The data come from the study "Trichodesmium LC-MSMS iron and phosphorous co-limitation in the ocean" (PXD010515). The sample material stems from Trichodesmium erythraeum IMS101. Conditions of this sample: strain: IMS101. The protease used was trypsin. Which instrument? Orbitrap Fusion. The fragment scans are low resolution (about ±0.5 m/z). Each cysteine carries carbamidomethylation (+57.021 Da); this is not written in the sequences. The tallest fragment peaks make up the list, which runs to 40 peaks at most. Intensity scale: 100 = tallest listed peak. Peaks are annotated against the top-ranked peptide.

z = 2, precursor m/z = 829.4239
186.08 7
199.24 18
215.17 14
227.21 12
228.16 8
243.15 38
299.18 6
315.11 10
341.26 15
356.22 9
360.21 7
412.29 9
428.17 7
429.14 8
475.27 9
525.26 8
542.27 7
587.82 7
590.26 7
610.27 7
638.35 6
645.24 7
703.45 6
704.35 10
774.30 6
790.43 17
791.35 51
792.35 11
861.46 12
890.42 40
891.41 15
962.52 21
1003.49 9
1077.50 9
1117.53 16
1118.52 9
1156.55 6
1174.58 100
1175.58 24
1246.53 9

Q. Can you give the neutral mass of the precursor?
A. Evaluating 2 × (m/z − 1.00728) gives 1656.833 Da.

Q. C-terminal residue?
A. Lysine, i.e. K.

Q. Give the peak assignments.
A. y3 +NVK (360.21), y4 +D (475.27), y5 +D (590.26), y6 +N (704.35), y7 +S (791.35), y8 +V (890.42), y9 +I (1003.49), y10 +N (1117.53), y11 +E (1246.53), b2 +IL (227.21), b3 +N (341.26), b4 +A (412.29), y7-NH3 (774.30), b6-NH3 (638.35), a2 (199.24), y7 13C (792.35), y8 13C (891.41), y10 13C (1118.52)

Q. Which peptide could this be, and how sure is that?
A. ILNAENIVSNDDNVK (confidence 99%)

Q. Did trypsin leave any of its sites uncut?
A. None present.